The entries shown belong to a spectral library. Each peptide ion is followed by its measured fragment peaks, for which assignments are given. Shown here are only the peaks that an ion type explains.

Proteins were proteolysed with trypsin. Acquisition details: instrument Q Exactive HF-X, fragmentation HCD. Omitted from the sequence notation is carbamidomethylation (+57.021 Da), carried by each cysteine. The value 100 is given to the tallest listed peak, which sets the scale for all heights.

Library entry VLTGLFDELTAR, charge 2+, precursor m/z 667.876
120.083 -> 17 <immonium F>;
175.122 -> 30 <y1>;
185.167 -> 88 <a2>;
213.163 -> 63 <b2>;
272.164 -> 24 <internal-LTG>;
347.209 -> 15 <y3>;
371.233 -> 15 <b4>;
589.337 -> 28 <y5>;
618.345 -> 20 <y11(2+)>;
658.873 -> 14 <prec-18(2+)>;
704.366 -> 42 <y6>;
851.436 -> 100 <y7>;
964.530 -> 17 <y8>;
1021.545 -> 59 <y9>;
1122.594 -> 96 <y10>
Posterior probability: 99%

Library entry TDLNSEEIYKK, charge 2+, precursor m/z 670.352
129.104 -> 33 <y1-18>;
130.088 -> 13 <y1-17>;
147.115 -> 25 <y1>;
189.090 -> 28 <a2>;
217.085 -> 100 <b2>;
228.137 -> 17 <internal-LN>;
275.212 -> 28 <y2>;
292.169 -> 15 <internal-YK>;
330.170 -> 22 <b3>;
438.277 -> 30 <y3>;
505.769 -> 13 <y8(2+)>;
562.312 -> 54 <y9(2+)>;
619.825 -> 19 <y10(2+)>;
661.344 -> 15 <prec-18(2+)>;
661.839 -> 22 <prec-17(2+)>;
680.409 -> 17 <y5>;
809.453 -> 20 <y6>;
896.484 -> 59 <y7>;
993.503 -> 19 <y8-17>;
1010.529 -> 73 <y8>;
1123.612 -> 30 <y9>
Posterior probability: 99%